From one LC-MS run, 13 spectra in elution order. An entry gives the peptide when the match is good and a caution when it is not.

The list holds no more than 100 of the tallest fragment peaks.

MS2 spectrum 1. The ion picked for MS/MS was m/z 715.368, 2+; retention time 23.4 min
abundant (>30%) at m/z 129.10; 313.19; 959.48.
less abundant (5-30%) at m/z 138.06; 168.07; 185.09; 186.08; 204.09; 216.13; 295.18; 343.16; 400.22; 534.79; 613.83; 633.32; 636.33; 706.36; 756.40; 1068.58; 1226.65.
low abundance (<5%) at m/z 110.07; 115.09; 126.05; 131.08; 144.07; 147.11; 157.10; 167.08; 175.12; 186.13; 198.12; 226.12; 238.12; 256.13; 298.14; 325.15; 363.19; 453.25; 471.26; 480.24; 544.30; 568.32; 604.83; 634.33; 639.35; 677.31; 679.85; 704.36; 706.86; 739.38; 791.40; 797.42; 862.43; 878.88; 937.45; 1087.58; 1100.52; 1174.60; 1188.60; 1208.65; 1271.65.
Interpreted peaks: nothing assigned
Potential peptides: unassigned

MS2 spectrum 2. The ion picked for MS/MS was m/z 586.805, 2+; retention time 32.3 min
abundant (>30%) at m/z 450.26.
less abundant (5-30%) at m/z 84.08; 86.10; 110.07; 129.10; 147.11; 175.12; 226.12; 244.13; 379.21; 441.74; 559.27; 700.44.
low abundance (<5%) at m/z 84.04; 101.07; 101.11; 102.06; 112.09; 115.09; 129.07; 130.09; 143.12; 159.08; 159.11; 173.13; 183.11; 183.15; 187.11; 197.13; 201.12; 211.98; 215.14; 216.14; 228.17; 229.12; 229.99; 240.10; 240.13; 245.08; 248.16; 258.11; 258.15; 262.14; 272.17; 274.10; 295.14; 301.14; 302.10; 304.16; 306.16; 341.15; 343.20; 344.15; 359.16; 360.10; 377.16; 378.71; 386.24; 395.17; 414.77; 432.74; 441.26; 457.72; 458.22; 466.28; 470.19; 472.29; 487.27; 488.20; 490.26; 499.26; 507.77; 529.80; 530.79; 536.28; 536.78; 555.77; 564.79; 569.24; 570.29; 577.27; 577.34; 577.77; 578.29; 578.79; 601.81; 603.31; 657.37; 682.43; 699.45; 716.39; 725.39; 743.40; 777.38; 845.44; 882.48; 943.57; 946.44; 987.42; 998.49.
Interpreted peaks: nothing assigned
Potential peptides: no confident match

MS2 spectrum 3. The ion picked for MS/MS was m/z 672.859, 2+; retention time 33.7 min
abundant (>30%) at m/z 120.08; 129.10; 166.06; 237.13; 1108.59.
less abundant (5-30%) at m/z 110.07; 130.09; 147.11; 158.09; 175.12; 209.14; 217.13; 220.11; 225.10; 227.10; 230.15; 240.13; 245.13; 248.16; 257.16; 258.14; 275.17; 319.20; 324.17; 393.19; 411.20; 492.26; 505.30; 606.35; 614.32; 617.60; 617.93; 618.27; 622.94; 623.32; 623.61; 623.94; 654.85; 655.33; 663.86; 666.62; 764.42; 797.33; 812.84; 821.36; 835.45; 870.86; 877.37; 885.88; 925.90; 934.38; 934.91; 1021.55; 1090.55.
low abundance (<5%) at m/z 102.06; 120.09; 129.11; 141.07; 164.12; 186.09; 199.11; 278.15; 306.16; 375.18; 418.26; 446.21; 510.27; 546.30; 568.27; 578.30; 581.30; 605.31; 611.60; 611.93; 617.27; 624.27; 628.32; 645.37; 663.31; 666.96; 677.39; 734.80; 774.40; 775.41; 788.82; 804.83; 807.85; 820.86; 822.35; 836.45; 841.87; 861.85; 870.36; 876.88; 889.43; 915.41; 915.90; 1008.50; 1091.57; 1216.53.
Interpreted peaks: nothing assigned
Potential peptides: unassigned

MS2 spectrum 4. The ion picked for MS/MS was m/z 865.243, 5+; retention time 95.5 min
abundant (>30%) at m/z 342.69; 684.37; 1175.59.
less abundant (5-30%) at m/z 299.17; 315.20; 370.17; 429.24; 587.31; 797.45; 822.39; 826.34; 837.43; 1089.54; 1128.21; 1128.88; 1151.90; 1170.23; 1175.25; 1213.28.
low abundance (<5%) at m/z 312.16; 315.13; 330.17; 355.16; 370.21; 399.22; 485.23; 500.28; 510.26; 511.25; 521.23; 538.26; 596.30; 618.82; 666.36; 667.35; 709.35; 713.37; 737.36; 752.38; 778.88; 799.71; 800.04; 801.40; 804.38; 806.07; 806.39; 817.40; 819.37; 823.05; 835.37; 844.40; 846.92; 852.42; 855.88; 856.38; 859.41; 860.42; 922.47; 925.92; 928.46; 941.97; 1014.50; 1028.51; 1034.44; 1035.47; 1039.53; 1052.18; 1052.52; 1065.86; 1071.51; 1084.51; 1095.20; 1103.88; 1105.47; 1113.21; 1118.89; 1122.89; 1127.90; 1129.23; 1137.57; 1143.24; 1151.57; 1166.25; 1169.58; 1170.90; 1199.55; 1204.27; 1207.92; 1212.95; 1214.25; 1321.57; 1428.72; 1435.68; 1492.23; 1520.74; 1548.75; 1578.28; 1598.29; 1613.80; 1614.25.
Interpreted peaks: nothing assigned
Potential peptides: no reliable match

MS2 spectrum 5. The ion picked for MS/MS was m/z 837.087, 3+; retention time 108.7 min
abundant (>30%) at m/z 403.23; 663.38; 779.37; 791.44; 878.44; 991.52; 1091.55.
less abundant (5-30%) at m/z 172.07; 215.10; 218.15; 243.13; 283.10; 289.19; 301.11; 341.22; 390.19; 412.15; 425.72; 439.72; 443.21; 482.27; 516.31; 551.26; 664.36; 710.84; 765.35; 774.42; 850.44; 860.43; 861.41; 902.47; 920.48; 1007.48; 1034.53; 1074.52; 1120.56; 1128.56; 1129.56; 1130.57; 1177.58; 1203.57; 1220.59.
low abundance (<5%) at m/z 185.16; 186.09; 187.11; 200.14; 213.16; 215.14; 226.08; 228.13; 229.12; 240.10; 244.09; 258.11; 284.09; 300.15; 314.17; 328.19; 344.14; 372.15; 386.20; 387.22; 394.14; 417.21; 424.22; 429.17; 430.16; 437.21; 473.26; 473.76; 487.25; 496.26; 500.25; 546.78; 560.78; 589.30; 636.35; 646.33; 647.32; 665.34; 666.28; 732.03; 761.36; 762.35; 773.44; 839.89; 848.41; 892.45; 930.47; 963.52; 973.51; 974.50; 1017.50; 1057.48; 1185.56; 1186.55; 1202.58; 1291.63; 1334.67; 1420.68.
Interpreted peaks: nothing assigned
Potential peptides: unassigned

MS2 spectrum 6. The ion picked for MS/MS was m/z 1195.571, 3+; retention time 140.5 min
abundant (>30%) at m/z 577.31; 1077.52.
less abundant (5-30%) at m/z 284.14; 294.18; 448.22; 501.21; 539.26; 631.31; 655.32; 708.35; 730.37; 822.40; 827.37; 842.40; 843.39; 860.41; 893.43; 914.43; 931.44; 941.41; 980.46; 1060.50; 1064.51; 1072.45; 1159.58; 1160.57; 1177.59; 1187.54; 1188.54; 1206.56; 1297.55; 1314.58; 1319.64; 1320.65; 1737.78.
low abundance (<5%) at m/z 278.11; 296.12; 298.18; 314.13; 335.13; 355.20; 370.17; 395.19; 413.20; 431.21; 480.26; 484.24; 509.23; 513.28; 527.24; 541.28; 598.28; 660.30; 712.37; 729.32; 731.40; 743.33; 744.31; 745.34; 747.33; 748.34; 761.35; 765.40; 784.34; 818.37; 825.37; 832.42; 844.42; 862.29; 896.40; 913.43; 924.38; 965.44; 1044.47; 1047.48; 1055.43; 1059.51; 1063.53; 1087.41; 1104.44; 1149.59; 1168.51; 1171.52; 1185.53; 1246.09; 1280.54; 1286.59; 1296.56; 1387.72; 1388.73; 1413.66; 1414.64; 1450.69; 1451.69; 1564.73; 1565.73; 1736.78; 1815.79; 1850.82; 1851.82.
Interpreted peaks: nothing assigned
Potential peptides: unidentified

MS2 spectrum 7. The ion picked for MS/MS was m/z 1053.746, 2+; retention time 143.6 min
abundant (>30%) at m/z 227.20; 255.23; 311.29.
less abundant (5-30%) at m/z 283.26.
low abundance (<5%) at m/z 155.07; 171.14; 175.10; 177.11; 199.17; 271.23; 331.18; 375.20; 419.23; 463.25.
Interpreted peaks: nothing assigned
Potential peptides: none found

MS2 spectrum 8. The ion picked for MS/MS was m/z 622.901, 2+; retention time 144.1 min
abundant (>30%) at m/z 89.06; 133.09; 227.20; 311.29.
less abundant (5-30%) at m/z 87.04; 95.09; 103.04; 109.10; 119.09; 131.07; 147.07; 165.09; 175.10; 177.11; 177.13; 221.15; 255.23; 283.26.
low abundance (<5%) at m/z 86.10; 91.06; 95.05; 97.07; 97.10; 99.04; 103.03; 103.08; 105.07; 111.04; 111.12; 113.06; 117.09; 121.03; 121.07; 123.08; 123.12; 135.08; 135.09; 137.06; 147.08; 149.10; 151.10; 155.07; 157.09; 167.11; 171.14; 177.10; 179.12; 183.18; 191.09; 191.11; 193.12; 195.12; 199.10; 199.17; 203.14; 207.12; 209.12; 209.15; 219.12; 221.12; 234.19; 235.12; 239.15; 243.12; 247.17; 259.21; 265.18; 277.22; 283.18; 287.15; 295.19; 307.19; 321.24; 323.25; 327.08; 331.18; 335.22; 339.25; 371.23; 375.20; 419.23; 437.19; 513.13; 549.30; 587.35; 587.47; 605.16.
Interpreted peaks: nothing assigned
Potential peptides: none found

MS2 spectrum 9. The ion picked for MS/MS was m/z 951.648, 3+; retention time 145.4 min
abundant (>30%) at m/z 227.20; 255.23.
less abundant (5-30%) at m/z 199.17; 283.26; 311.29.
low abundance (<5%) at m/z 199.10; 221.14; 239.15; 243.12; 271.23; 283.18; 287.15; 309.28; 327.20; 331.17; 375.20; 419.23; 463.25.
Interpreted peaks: nothing assigned
Potential peptides: none found

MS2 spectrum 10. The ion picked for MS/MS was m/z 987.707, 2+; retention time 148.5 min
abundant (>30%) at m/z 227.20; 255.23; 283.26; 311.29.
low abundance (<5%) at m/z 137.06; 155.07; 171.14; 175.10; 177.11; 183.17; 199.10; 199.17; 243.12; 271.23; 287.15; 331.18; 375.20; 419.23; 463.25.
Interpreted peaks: nothing assigned
Potential peptides: unassigned

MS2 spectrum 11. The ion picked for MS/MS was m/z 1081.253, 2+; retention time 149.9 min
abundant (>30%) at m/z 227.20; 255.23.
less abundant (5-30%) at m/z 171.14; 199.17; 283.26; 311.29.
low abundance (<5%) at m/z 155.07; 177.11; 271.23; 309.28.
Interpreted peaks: nothing assigned
Potential peptides: no reliable match

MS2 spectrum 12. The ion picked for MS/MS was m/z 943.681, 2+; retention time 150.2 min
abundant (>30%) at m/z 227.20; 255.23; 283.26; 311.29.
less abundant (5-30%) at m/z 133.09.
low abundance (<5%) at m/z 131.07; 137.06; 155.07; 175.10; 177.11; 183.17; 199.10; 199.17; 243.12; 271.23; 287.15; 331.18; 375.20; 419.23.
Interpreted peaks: nothing assigned
Potential peptides: none found

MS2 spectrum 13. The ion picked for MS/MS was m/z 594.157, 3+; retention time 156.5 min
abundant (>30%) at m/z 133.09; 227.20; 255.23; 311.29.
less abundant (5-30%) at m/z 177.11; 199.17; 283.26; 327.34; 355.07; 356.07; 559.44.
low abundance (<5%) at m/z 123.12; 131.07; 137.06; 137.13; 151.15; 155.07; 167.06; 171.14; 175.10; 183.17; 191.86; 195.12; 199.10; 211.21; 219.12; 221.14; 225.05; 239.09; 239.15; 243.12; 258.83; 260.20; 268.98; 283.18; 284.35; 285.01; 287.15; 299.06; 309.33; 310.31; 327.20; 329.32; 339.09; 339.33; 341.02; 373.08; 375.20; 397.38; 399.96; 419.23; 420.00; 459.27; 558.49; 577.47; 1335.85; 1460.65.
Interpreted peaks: nothing assigned
Potential peptides: no reliable match

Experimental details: Organisms in this study: Homo sapiens and Mus musculus. Enzyme: trypsin. Instrument: Q Exactive.